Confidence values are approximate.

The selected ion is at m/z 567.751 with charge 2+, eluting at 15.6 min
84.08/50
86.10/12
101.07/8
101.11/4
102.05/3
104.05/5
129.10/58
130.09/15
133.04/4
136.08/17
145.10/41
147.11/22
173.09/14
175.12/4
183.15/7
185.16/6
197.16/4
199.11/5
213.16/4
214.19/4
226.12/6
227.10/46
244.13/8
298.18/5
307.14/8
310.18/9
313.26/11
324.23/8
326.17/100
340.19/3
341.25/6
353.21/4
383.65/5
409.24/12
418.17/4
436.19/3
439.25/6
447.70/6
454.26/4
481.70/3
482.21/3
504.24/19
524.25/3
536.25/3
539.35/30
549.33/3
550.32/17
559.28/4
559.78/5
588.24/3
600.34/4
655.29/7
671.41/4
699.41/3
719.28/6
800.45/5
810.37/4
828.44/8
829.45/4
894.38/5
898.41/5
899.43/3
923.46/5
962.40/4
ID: TADKMM[Oxidation]MYK (prob. 60%); or TADKMMM[Oxidation]YK (prob. 35%)
From protein: Glutamine synthetase (glnA, A0A0K2G9R8); Location: 230-238; Precursor neutral mass: 1133.487 Da
Fragment matches for the first candidate: 84.08 (imm(K-NH3)); 101.11 (imm(K)); 104.05 (imm(M)); 129.10 (y1-H2O); 130.09 (y1-NH3); 136.08 (imm(Y)); 145.10 (a2); 147.11 (y1); 173.09 (b2); 310.18 (y2); 481.70 (y7²⁺); 482.21 (y7²⁺+i); 524.25 (y4-CH4SO); 588.24 (y4); 655.29 (y5-CH4SO); 719.28 (y5); 898.41 (y7-CH4SO); 962.40 (y7)

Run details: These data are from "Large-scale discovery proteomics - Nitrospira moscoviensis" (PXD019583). The material is from Nitrospira moscoviensis. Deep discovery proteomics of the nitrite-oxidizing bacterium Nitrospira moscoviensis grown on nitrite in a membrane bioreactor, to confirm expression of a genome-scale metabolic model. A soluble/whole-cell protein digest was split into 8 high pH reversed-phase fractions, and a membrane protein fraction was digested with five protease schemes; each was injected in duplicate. Conditions of this sample: run type: fraction series; strain: M-1; genome: NZ_CP011801.1; material: cells; medium: NOB mineral salts medium with nitrite; setting: membrane bioreactor, steady state; extract: soluble protein fraction, high pH reversed-phase fractionated; fraction: high pH fraction 3. For digestion, trypsin was used. Analysis was carried out on Q Exactive.